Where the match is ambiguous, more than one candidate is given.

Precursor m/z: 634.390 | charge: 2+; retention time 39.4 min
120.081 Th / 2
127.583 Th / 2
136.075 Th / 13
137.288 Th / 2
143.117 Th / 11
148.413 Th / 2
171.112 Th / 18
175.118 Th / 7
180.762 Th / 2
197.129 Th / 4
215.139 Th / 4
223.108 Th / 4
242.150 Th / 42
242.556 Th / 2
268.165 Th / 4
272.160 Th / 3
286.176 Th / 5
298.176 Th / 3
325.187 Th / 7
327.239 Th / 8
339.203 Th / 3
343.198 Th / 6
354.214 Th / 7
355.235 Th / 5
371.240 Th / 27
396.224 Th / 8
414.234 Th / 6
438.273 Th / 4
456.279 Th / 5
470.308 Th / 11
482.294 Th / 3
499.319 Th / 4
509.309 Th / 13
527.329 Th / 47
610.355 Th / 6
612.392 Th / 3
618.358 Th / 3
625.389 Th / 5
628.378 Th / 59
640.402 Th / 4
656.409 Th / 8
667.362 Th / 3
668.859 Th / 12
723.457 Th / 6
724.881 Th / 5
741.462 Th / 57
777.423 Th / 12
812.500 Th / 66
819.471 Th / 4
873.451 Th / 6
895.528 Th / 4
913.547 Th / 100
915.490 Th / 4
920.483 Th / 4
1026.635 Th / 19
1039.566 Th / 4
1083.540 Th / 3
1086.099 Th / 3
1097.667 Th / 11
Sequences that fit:
1. GLALTALTGVPVR, probability 99%
Modifications: none
Chemical formula: C57H102N16O16
Calculated mass: 1266.7660 Da
Bond coverage: 9 of 12
From protein: Putative diguanylate cyclase YfiN (yfiN, A0A0D8FU95)
Organism: Ferrimicrobium acidiphilum
Measured neutral mass: 1266.765 Da
Assigned peaks:
143.117  a2
171.112  b2
175.118  y1
197.129  internal VP
215.139  internal LT
242.150  b3
268.165  internal ALT-H2O
272.160  internal LTG
286.176  internal ALT
327.239  a4
343.198  internal ALTG
354.214  y3-NH3
355.235  b4
371.240  y3
438.273  b5-H2O
456.279  b5
470.308  y4
509.309  b6-H2O
527.329  y5
625.389  precursor-H2O++
628.378  y6
640.402  b7
723.457  y7-H2O
812.500  y8
895.528  y9-H2O
913.547  y9
1026.635  y10
1097.667  y11

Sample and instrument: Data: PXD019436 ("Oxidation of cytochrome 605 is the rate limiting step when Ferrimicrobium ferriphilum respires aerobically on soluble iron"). Sample organism: Ferrimicrobium acidiphilum DSM 19497. Sample details: strain: DSM 19497; material: cells. Proteins were cut into peptides with trypsin. Note that the data were acquired on Orbitrap Fusion with HCD fragmentation.